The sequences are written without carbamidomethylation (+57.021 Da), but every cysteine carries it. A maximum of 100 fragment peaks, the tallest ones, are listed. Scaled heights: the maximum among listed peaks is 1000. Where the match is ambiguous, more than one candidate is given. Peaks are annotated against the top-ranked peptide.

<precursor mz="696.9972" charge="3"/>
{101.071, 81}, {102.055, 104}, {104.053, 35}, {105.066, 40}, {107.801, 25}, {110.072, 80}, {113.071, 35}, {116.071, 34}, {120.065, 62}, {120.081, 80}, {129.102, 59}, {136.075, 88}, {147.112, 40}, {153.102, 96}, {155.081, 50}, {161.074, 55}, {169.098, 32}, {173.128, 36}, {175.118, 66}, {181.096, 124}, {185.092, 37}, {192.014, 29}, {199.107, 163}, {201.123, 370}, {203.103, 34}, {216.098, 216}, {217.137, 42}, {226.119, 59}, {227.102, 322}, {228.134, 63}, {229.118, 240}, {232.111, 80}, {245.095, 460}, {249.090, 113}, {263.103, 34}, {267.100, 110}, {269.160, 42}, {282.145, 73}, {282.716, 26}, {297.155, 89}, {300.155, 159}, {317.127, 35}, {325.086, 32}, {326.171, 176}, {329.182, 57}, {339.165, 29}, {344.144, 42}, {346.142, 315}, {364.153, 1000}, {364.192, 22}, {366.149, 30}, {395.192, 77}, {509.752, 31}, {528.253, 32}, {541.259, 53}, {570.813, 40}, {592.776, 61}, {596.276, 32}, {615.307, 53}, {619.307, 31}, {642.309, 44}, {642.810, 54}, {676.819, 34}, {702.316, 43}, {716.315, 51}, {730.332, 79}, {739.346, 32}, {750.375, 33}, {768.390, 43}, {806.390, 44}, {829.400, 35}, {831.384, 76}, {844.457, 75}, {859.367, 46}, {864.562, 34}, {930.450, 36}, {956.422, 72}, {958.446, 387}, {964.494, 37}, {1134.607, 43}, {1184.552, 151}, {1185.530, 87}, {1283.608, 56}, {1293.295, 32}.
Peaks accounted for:
  120.065 y1 +T
  267.100 y2 +M(ox)
  364.153 y3 +P
  229.118 b2 +VE
  344.144 b3 +D
  716.315 b6 +TDR
  829.400 b7 +L
  958.446 b8 +E
  528.253 b9^2 +P
  1184.552 b10 +E
  592.776 b10^2
  1283.608 b11 +V
  642.309 b11^2
  806.390 b14^2 +SQL
  102.055 y1-H2O
  203.103 y2-CH4SO
  249.090 y2-H2O
  300.155 y3-CH4SO
  346.142 y3-H2O
  702.316 y6-NH3
  676.819 b12-H2O^2
  201.123 a2
  930.450 a8
  199.107 EP-CO internal
  216.098 SQ internal
  227.102 EP internal
  228.134 LN internal
  245.095 PM(ox) internal
  326.171 PEV internal
  329.182 SQL internal
  541.259 PEVSQ internal
  101.071 Imm-Q
  104.053 Imm-M
  642.810 b11^2+i
What it could be:
#1 VEDTDRLEPEVSQLNPM(ox)T [0.99]
Chemical formula: C86H141N23O35S
Mass error: +0.8 ppm
Protein: Lectin (LOC106597314, A0A1S3QVR5)
Residues: 182-199

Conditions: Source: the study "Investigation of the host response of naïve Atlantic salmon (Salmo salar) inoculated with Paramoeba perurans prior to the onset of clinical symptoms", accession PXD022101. The sample analysed here came from Salmo salar. Sample details: material: blood serum. Proteins were cut into peptides with trypsin. Fragmentation was carried out by HCD, with Q Exactive as the instrument.